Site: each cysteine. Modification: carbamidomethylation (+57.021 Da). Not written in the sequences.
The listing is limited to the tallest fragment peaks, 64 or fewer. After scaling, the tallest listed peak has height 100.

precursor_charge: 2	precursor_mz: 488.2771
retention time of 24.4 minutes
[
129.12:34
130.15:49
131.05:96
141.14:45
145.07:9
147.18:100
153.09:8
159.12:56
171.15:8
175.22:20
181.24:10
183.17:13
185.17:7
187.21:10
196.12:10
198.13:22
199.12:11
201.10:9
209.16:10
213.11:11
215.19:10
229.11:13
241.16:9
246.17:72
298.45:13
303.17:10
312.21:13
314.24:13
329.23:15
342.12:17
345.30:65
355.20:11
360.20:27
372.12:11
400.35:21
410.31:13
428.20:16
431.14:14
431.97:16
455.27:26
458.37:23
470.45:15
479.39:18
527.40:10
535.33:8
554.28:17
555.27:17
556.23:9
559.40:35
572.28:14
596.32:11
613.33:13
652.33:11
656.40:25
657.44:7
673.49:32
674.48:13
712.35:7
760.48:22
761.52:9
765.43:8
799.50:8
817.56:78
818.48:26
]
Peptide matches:
- GTGSNTIVVK (prob. 99%)
Mods: none | Molecular formula: C41H74N12O15 | Precursor error: -0.0 ppm | Bonds covered: 8 of 9 | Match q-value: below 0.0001 | Neutral mass: 974.540 Da | Residues the ladder does not order: G1-T2
Peak labels: 147.18: y1 +K, 246.17: y2 +V, 345.30: y3 +V, 458.37: y4 +I, 559.40: y5 +T, 673.49: y6 +N, 760.48: y7 +S, 817.56: y8 +G, 159.12: b2 +GT, 303.17: b4 +GS, 129.12: y1-H2O, 130.15: y1-NH3, 656.40: y6-NH3, 799.50: y8-H2O, 141.14: b2-H2O, 198.13: b3-H2O, 613.33: b7-H2O, 712.35: b8-H2O, 131.05: a2, 479.39: p-H2O^2, 657.44: y6-NH3 M+1, 674.48: y6 M+1, 761.52: y7 M+1, 818.48: y8 M+1

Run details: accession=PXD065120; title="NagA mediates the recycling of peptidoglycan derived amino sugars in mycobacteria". The sample comes from Mycolicibacterium smegmatis. The sample: material: whole cells; medium: Middlebrook 7H9; time: mid-exponential phase (OD600 0.8); genotype: wild type. Proteins were cut into peptides with trypsin. Tandem mass spectra were obtained on Orbitrap Fusion. MS2 resolution: low (0.5 m/z tolerance).